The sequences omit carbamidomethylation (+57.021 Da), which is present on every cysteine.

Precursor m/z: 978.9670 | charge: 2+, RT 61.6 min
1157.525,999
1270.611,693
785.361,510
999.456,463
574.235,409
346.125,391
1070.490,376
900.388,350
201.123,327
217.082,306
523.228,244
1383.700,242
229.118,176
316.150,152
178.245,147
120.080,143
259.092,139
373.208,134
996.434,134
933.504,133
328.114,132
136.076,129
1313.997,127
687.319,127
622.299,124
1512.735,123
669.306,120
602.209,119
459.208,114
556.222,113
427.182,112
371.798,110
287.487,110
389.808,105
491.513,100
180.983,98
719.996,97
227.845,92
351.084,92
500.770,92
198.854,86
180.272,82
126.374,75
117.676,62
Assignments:
523.228 → y4
622.299 → y5 +V
785.361 → y6 +Y
900.388 → y7 +D
999.456 → y8 +V
1070.490 → y9 +A
1157.525 → y10 +S
1270.611 → y11 +L
1383.700 → y12 +I
1512.735 → y13 +E
229.118 → b2 +DI
316.150 → b3 +S
574.235 → b5 +EE
687.319 → b6 +I
427.182 → b4-H2O
556.222 → b5-H2O
669.306 → b6-H2O
201.123 → a2
217.082 → SE internal
259.092 → EE internal
328.114 → SEE-H2O internal
346.125 → SEE internal
459.208 → ISEE internal
136.076 → imm Y
Peptide call: DISEEILSAVDYVCTSR
Match confidence: confident
Theoretical neutral mass: 1955.9146 Da
Matched intensity: 76%
Bond coverage: 12 of 16
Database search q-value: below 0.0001
Measured neutral mass: 1955.919 Da

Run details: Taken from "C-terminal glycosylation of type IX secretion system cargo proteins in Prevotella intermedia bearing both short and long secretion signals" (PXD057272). Sample origin: Prevotella intermedia ATCC 25611 = DSM 20706. Sample conditions: strain: ATCC 25611; medium: brain-heart infusion and tryptic soy broth with hemin, vitamin K and cysteine; time: 24 h growth. The digest was prepared with trypsin. The spectra were recorded on Orbitrap Fusion Lumos.